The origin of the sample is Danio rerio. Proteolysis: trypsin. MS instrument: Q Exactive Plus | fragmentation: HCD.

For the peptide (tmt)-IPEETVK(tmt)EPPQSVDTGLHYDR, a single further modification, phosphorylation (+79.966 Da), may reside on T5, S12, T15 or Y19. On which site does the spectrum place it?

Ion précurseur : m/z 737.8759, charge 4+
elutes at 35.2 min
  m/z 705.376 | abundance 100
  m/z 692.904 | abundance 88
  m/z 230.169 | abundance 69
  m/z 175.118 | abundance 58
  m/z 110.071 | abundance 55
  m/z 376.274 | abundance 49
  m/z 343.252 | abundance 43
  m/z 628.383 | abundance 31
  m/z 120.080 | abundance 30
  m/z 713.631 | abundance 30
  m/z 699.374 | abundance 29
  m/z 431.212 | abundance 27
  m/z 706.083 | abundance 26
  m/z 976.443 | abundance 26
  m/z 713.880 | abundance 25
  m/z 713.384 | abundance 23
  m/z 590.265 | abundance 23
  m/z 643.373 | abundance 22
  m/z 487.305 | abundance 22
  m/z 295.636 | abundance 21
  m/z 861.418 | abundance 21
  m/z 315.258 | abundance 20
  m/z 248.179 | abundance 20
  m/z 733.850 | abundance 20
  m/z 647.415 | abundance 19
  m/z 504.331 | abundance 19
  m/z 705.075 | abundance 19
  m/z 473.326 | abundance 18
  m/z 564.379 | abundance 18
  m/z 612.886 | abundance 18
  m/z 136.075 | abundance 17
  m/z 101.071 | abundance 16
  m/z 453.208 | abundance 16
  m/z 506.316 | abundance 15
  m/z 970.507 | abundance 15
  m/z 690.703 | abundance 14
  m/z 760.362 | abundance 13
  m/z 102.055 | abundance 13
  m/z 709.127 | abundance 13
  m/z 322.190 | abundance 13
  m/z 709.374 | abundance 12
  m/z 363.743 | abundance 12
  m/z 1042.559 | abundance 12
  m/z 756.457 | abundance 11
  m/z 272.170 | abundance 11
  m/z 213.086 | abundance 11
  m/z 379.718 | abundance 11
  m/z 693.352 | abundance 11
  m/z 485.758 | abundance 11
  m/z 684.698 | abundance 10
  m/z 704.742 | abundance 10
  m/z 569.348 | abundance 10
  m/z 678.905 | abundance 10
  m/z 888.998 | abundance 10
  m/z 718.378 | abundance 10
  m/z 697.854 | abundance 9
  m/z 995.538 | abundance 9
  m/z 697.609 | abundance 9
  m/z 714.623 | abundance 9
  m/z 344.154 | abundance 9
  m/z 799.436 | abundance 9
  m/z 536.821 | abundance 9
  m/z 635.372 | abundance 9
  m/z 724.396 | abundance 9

The residue carrying it is S12: (tmt)-IPEETVK(tmt)EPPQS(ph)VDTGLHYDR. It is S12, and not T15, that fits y7++ at 431.212, y7 at 861.418 and y8 at 976.443. Ion(s) b7++ at 628.383, b8++ at 692.904 and b5 at 799.436: match for S12, no match for T5. The ions y7++ at 431.212, y4 at 590.265 and y8 at 976.443 fit S12 and not Y19.

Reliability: 0.99
Interpreted peaks: Q immonium = 101.071, E immonium = 102.055, H immonium = 110.071, Y immonium = 136.075, y1 = 175.118, tag ion = 230.169, y4++ = 295.636, a1 = 315.258, b1 = 343.252, y7++ = 431.212, y3 = 453.208, b3 = 569.348, y4 = 590.265, b7++ = 628.383, b8++ = 692.904, p-H3PO4++++ = 713.384, p-H3PO4++++ isotope = 713.631, p-H3PO4++++ 2nd isotope = 713.880, y13-H3PO4++ = 733.850, y6 = 760.362, b5 = 799.436, y7 = 861.418, y8 = 976.443, b14-H3PO4++ = 995.538